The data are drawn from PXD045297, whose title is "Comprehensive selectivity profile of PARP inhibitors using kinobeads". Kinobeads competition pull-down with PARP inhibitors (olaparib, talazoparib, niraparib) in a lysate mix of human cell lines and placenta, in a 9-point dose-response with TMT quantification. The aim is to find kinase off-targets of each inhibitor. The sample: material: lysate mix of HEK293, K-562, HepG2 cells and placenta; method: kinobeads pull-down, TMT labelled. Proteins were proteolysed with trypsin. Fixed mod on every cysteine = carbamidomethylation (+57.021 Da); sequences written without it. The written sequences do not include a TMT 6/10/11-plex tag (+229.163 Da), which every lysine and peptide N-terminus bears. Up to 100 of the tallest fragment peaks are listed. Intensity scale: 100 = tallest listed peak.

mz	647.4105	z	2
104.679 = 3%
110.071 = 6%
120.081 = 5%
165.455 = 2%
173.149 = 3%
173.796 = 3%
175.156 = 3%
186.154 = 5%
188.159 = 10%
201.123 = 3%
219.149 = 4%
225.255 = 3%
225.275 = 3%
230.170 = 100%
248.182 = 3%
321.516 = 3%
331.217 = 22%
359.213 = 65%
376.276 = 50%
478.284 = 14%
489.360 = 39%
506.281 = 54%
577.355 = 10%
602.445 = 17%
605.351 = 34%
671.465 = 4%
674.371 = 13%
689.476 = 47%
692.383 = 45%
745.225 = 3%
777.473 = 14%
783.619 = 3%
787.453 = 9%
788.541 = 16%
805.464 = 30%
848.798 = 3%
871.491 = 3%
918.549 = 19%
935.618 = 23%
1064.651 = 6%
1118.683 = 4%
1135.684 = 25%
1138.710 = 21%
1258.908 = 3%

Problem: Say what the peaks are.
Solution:
  120.081 imm(F)
  201.123 internal SL
  230.170 whole tag
  331.217 a1
  359.213 b1
  376.276 y1
  478.284 a2
  489.360 y2
  506.281 b2
  577.355 a3
  602.445 y3
  605.351 b3
  671.465 y4-H2O
  674.371 b4-H2O
  689.476 y4
  692.383 b4
  777.473 a5
  787.453 b5-H2O
  788.541 y5
  805.464 b5
  918.549 b6
  935.618 y6

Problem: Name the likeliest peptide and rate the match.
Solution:
* EFVSLLK - secure, 99%

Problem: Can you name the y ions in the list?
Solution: y1, y2, y3, y4, y5 and y6.

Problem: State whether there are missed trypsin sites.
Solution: No.

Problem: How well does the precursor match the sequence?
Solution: -3.5 ppm, based on a calculated m/z of 647.4128.

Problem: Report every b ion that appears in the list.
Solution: b1, b2, b3, b4, b5 and b6.